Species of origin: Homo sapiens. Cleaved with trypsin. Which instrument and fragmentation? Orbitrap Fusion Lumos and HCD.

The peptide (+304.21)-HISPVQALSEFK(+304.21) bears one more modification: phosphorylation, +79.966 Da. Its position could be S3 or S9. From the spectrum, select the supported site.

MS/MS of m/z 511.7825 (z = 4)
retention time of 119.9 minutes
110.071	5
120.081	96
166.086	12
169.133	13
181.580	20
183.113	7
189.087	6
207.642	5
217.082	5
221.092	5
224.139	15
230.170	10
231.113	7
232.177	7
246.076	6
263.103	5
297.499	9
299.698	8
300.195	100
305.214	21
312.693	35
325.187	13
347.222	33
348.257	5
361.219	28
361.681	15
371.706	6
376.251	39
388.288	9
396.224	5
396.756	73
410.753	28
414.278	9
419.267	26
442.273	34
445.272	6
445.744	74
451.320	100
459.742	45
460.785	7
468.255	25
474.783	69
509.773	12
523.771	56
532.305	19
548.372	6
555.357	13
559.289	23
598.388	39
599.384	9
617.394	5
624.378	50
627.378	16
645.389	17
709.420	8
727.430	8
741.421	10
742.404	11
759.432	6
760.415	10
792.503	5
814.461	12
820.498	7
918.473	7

(+304.21)-HIS(+79.97)PVQALSEFK(+304.21), modified at S3. The observation of b5++ at 459.742, b6++ at 523.771 and b7++ at 559.289 is consistent with S3 and inconsistent with S9.

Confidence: 99%
Annotated peaks:
mz,ion
451.32,y1 +K(+304.21)
598.39,y2 +F
299.70,y2++
727.43,y3 +E
814.46,y4 +S
442.27,b1 +(+304.21)-H
555.36,b2 +I
361.68,b3++ +S(+79.97)
918.47,b5 +PV
459.74,b5++
523.77,b6++ +Q
559.29,b7++ +A
709.42,y3-H2O
624.38,b3-H3PO4
312.69,b3-H3PO4++
361.22,b4-H3PO4++
820.50,b5-H3PO4
410.75,b5-H3PO4++
474.78,b6-H3PO4++
414.28,a1
189.09,SE-CO internal
217.08,SE internal
325.19,PVQ internal
396.22,PVQA internal
110.07,immonium H
120.08,immonium F
305.21,whole tag